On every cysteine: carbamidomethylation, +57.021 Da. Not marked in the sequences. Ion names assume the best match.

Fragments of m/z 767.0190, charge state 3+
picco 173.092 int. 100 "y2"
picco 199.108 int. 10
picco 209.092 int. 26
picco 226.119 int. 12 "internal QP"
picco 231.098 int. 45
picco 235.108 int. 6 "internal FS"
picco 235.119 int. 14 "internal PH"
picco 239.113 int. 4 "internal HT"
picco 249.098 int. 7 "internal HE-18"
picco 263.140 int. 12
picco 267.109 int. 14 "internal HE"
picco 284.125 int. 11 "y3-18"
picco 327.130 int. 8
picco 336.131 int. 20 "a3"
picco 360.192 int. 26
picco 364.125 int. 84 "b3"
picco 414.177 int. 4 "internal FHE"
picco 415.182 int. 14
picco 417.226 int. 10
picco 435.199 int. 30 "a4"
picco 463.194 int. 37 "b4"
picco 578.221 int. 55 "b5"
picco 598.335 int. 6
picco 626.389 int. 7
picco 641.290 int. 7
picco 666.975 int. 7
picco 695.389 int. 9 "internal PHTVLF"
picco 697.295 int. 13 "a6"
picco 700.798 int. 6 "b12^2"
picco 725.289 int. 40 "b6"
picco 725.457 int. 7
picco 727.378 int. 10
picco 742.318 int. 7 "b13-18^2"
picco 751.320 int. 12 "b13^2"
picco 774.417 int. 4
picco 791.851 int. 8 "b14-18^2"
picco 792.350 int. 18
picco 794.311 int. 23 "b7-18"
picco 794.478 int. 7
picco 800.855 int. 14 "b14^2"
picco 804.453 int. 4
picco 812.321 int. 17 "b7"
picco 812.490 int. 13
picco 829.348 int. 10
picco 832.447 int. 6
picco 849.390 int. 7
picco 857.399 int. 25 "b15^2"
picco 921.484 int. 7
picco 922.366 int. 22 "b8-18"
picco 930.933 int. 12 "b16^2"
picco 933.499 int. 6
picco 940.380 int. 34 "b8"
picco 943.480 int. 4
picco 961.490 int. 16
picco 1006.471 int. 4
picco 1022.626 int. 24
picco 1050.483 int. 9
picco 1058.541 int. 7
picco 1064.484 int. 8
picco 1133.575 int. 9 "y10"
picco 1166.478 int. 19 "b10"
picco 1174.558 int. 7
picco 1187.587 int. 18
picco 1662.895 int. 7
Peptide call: [Gln->pyro-Glu]-QDHVDFSQPEPHTVLFHEPG
P(correct): 99%
Modifications: cyclisation to pyroglutamate on the N-terminus; Calculated mass: 2298.0342 Da; Error: +0.4 ppm; Share of listed intensity explained: 64%; Bonds covered: 13 of 19; From protein: Semaphorin-7A (Sema7a, Q9QUR8); Residues: 61-80; Species: Mus musculus; Precursor neutral mass: 2298.035 Da; Order not fixed by the main ion series: Q1-H3, P9-E10, P11-H12, H17-E18, P19-G20

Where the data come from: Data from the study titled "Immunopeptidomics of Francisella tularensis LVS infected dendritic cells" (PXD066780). The analysis was done without digesting the sample with a protease. Run on Q Exactive.